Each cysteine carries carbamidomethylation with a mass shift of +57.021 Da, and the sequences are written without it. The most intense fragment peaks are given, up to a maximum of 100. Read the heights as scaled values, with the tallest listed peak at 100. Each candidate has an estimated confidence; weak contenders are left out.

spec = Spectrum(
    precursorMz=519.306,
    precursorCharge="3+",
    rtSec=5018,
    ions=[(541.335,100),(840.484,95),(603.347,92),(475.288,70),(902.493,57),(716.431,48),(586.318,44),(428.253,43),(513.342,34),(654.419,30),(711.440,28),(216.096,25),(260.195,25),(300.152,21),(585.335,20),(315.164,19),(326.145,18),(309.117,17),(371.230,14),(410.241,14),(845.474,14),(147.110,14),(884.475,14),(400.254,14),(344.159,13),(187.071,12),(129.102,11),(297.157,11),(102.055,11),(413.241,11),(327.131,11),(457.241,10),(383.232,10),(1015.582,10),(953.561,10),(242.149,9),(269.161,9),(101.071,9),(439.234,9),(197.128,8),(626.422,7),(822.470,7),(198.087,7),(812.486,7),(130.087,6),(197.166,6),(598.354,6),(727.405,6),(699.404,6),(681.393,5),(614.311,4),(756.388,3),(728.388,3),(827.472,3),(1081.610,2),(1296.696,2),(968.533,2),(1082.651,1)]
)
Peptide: KADLILGEIQSQIK [firm]
Formula: C69H122N18O22 | Monoisotopic mass: 1554.8981 Da | Cleavages seen: 10 of 13 | Order taken from the database: K1-D3, S11-Q12
Fragment annotation:
- imm Q, 101.071
- imm E, 102.055
- y1-H2O, 129.102
- y1-NH3, 130.087
- y1, 147.110
- int(AD), 187.071
- int(QS-H2O), 198.087
- int(QS), 216.096
- int(IQ), 242.149
- y2, 260.195
- b3-H2O, 297.157
- b3, 315.164
- int(QSQ-H2O), 326.145
- int(QSQ), 344.159
- y3-NH3, 371.230
- a4, 400.254
- b4-H2O, 410.241
- int(ADLI), 413.241
- b4, 428.253
- int(IQSQ), 457.241
- y4, 475.288
- a5, 513.342
- b5, 541.335
- y5-H2O, 585.335
- y5-NH3, 586.318
- y5, 603.347
- a6, 626.422
- b6, 654.419
- y6-NH3, 699.404
- b7, 711.440
- y6, 716.431
- a8, 812.486
- b8-H2O, 822.470
- b8, 840.484
- y7, 845.474
- y8-H2O, 884.475
- y8, 902.493
- b9, 953.561
- y9, 1015.582

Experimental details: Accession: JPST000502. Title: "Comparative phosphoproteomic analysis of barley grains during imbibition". Embryos from imbibed half-grains were extracted in 8 M urea, digested with Lys-C and trypsin, and SDB-XC desalted. Phosphopeptides were enriched by HAMMOC titania tips and analysed by LC-MS/MS on a TripleTOF 5600. The sample: organism: Hordeum vulgare; strain: Golden Promise; material: embryo; extract: phosphopeptide enrichment (HAMMOC, titania). Proteolytic enzyme: trypsin. Analysis was carried out on TripleTOF 5600.